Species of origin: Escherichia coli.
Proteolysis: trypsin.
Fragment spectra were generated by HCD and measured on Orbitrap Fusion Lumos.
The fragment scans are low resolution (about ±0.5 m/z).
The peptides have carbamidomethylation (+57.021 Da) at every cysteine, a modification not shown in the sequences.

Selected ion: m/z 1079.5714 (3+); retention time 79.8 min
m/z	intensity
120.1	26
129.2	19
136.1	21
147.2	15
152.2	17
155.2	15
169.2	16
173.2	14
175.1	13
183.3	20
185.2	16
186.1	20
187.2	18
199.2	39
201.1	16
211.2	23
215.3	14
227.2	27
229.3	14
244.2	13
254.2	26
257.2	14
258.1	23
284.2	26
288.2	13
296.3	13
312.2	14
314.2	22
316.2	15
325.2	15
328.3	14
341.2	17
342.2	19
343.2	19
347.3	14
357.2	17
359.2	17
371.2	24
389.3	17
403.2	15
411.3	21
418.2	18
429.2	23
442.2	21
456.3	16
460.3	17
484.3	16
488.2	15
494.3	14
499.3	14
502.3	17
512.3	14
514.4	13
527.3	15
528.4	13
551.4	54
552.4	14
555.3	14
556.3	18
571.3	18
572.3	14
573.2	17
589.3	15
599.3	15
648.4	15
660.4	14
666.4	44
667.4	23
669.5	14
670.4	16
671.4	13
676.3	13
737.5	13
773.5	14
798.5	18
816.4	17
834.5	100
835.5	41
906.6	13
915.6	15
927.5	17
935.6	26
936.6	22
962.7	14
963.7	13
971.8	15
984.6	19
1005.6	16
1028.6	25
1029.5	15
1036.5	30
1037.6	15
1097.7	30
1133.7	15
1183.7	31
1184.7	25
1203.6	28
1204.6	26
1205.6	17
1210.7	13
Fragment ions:
ion	m/z
imm. F	120.1
y1-18	129.2
y1	147.2
a2	199.2
b2	227.2
a3	314.2
b3	342.2
y3	347.3
b4-18	411.3
b4	429.2
y4	494.3
a5	514.4
y5	551.4
y5 isotope	552.4
b6	599.3
y6-18	648.4
y6	666.4
y6 isotope	667.4
y7	737.5
b8	798.5
y8-18	816.4
y8	834.5
y8 isotope	835.5
b9	927.5
y9	935.6
b10	984.6
y10	1036.5
y10 isotope	1037.6
b11	1097.7
y11	1183.7
y11 isotope	1184.7
b12	1210.7
Putative peptide: LLDSLGKAEGILGTIAGDDTIFTTPAN[Deamidated]GFTVK, secure
Modified residues: deamidation on N27
Molecular formula: C145H234N34O49
Monoisotopic mass: 3235.6864 Da
Bonds covered: 19 of 31
Protein: Arginine repressor (argR, P0A6D1)
Protein's organism: Escherichia coli
Measured neutral mass: 3235.692 Da